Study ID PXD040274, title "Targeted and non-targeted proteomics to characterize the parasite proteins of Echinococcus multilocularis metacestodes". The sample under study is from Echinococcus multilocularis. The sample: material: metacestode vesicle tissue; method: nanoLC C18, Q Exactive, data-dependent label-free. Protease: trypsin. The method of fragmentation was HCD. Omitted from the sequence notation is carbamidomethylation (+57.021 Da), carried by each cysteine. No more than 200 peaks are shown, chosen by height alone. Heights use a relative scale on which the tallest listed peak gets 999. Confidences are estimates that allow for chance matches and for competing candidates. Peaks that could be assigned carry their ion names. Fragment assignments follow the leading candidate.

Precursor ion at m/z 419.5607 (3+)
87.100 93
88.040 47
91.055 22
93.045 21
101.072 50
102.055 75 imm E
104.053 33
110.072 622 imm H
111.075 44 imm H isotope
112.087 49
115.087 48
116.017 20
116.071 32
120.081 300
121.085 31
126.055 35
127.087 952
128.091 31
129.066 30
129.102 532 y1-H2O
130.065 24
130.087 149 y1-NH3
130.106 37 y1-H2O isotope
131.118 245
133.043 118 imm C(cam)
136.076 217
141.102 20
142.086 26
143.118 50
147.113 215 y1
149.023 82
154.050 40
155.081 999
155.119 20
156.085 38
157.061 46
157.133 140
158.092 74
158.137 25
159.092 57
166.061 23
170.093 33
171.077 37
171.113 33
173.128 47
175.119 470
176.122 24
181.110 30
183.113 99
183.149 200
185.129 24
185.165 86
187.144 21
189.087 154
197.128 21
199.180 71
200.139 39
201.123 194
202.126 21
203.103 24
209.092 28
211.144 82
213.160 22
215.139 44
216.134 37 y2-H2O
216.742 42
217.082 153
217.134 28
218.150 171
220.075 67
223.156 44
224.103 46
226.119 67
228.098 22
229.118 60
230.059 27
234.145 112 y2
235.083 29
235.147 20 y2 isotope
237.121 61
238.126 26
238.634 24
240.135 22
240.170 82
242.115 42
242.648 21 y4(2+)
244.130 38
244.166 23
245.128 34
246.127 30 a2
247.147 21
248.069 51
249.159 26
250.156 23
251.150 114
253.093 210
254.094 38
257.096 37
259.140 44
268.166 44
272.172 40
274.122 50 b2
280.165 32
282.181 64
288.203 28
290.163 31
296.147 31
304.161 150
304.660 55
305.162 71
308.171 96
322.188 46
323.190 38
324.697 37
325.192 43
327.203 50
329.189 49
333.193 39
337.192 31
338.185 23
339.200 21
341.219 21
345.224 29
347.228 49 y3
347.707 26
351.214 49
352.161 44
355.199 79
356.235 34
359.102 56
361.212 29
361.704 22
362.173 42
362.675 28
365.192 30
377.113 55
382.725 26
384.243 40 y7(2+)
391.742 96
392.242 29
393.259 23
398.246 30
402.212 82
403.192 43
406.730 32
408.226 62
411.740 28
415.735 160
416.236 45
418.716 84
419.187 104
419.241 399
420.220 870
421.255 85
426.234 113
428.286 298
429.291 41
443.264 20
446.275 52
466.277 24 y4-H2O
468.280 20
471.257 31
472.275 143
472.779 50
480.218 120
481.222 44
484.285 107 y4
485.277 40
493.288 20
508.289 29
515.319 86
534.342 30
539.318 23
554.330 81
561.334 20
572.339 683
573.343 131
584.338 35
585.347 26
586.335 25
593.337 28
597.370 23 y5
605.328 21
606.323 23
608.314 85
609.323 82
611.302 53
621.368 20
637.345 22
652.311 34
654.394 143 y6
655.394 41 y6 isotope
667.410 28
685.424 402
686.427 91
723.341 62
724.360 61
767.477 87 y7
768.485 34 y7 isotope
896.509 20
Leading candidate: LCSELGIHLSK
Estimated confidence: probable, 90%
Molecular formula: C54H93N15O17S | Matched intensity: 15% | Protein match: 116 kDa U5 small nuclear ribonucleoprotein component (EmuJ_000694450, A0A068YB17) | Protein positions: 402-412